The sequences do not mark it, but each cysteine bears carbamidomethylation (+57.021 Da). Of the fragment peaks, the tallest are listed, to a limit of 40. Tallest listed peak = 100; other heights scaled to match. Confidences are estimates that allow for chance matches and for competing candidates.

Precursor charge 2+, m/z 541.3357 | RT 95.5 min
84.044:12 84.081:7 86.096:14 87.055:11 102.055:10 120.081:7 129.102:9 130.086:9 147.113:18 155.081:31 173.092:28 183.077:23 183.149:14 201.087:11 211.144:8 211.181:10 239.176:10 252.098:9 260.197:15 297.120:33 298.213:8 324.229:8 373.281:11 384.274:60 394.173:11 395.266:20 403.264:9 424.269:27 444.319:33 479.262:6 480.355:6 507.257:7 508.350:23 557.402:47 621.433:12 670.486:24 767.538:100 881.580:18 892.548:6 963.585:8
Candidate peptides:
1. EANPLLALLK: high
Modified residues: none | Molecular formula: C50H88N12O14 | Calculated monoisotopic mass: 1080.6543 Da | Mass error: +2.4 ppm | Order not fixed by the main ion series: E1-A2
Assignments: 84.044 is imm. E-H2O, 84.081 is imm. K-NH3, 86.096 is imm. L/I, 87.055 is imm. N, 102.055 is a(1), 129.102 is y(1)-H2O, 130.086 is y(1)-NH3, 147.113 is y(1), 173.092 is a(2), 183.077 is b(2)-H2O, 183.149 is int PL-CO, 201.087 is b(2), 211.144 is int PL, 260.197 is y(2), 297.120 is b(3)-H2O, 298.213 is int LLA, 324.229 is int PLL, 373.281 is y(3), 384.274 is y(7)++, 394.173 is b(4)-H2O, 395.266 is int PLLA, 444.319 is y(4), 507.257 is b(5)-H2O, 508.350 is int PLLAL, 557.402 is y(5), 621.433 is int PLLALL, 670.486 is y(6), 767.538 is y(7), 881.580 is y(8)

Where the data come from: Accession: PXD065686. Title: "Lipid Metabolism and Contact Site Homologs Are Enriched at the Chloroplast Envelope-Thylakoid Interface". The sample comes from Lathyrus oleraceus. Recorded for this sample: material: chloroplast membrane fraction; extract: sucrose gradient membrane fraction, in-gel tryptic digest. Proteins were cut into peptides with trypsin. These spectra were measured on Orbitrap Eclipse.